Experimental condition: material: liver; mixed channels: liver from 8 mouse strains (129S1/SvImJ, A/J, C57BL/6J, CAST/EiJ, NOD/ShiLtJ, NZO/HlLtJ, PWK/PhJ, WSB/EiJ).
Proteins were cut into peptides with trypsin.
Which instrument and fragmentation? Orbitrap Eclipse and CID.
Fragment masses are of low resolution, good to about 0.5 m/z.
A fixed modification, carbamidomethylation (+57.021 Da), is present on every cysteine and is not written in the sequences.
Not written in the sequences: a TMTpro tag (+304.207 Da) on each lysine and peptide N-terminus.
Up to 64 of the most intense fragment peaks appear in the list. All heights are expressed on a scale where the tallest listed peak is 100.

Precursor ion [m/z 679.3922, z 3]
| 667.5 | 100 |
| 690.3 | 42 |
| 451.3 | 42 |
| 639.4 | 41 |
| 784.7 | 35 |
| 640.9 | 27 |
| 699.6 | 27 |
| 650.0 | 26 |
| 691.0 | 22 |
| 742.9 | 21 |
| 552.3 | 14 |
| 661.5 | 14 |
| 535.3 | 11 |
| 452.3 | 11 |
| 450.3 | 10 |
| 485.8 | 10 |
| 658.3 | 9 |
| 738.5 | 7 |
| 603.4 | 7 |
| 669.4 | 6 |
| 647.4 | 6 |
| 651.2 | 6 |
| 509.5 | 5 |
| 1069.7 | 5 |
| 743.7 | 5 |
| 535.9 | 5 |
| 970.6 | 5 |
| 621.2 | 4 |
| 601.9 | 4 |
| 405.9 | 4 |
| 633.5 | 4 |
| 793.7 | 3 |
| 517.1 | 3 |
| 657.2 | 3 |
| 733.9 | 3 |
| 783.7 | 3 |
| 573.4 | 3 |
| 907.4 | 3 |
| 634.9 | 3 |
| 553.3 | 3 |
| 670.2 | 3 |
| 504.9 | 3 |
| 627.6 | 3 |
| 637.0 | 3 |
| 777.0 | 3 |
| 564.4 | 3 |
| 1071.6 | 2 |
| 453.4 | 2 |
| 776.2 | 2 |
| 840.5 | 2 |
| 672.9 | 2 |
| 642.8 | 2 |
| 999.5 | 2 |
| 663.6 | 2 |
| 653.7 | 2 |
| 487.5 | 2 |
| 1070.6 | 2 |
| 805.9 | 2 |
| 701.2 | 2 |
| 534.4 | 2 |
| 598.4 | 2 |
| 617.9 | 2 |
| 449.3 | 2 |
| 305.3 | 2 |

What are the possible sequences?
PGNPSAAAVQTVSTK
Confidence: secure, 99%
Runners-up: nothing close

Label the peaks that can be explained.
451.3 → y1
552.3 → y2
639.4 → y3
738.5 → y4
573.4 → b3
450.3 → b7 2+
970.6 → b8
485.8 → b8 2+
1069.7 → b9
650.0 → b11 2+
699.6 → b12 2+
742.9 → b13 2+
690.3 → b12-H2O 2+
784.7 → b14-H2O 2+
535.3 → b9 2+ or y2-NH3
452.3 → y1 M+1
553.3 → y2 M+1
1070.6 → b9 M+1

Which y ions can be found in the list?
y1, y2, y3 and y4.

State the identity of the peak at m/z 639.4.
m/z 639.4, ion y3, the last 3 residues (STK), charge 1+.

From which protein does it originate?
Bifunctional glutamate/proline--tRNA ligase (Eprs1, Q8CGC7), residues 801 to 815.